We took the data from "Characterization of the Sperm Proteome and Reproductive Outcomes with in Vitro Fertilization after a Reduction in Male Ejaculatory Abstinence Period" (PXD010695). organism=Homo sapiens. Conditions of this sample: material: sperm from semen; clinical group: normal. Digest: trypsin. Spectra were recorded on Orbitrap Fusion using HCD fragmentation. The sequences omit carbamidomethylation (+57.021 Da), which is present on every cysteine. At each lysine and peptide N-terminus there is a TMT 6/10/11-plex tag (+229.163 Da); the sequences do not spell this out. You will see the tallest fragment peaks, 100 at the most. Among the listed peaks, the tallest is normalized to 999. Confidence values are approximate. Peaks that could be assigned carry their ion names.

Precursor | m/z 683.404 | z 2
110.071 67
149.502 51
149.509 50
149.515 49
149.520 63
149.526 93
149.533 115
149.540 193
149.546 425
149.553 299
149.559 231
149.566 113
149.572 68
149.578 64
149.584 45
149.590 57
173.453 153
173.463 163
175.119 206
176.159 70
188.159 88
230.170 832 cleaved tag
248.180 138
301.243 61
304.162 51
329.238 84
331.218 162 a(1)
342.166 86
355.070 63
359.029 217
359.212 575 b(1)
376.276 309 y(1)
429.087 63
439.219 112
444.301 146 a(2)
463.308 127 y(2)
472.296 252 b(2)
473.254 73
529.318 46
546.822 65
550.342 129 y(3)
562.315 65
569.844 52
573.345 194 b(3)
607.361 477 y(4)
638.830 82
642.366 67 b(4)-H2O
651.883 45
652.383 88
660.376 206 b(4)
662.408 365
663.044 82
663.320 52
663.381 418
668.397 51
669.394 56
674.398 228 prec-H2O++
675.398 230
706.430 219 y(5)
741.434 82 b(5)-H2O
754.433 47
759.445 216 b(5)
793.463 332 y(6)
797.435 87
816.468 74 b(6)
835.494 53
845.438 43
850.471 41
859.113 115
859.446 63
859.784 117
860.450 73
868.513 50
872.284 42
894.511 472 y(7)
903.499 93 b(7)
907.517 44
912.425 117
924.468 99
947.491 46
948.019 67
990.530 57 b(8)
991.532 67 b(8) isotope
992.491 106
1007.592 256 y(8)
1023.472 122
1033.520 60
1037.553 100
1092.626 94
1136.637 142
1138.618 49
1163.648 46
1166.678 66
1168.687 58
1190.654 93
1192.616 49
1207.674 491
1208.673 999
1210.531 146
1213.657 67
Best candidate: EITSVGSSK, probability 99%
Mods: only the fixed ones; Molecular formula: C53[13C]8H106N12[15N]2O20; Monoisotopic mass: 1364.7917 Da; Matched intensity: 38%; Bond coverage: 8 of 8; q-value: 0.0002; Taxon: Homo sapiens; Precursor neutral mass: 1364.793 Da